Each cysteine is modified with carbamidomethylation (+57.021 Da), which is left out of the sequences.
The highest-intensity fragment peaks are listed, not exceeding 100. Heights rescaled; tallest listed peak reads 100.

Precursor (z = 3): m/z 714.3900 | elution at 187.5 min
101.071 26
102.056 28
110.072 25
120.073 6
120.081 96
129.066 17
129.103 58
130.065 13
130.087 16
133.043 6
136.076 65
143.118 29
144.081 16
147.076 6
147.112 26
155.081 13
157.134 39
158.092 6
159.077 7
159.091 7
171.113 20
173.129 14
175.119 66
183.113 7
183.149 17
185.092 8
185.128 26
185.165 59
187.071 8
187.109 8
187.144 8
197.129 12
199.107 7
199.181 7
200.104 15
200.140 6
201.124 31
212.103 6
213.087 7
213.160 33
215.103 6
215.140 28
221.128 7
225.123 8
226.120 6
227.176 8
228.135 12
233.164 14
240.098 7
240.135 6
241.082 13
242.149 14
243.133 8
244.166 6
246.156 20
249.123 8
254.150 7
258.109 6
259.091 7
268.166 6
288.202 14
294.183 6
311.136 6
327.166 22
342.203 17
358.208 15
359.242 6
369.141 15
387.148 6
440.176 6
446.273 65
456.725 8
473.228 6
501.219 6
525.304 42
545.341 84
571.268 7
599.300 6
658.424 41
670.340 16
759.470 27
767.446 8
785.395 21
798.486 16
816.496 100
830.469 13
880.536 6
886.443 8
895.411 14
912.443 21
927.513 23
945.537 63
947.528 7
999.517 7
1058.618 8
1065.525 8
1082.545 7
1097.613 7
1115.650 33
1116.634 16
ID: VLEEQAQNLGLEGTLVSLAR as its M+1 isotope [90%]
Modified residues: none; Monoisotopic mass: 2139.1535 Da; Cleavages seen: 16 of 19; Protein's organism: Homo sapiens; Neutral mass: 2140.148 Da (M+1 peak); Order taken from the database: V1-L2, E4-Q5, Q7-N8
Peak assignments:
y(1) 175.119
y(2) 246.156
y(3) 359.242
y(4) 446.273
y(5) 545.341
y(6) 658.424
y(7) 759.470
y(8) 816.496
y(9) 945.537
y(10) 1058.618
y(11) 1115.650
b(2) 213.160
b(3) 342.203
b(5) 599.300
b(6) 670.340
b(8) 912.443
b(10) 1082.545
y(1)-NH3 158.092
y(8)-H2O 798.486
b(8)-NH3 895.411
b(10)-NH3 1065.525
a(2) 185.165
int EEQ-H2O 369.141
int EEQ 387.148
imm. Q 101.071
imm. E 102.056

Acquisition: Taxonomy: Homo sapiens. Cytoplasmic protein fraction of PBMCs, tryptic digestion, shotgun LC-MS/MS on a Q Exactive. Conditions of this sample: material: peripheral blood mononuclear cells; treatment: inflammatory stimulation; extract: cytoplasmic protein fraction; method: Q Exactive, shotgun LC-MS/MS. Digestion: trypsin. The experiment used HCD for fragmentation.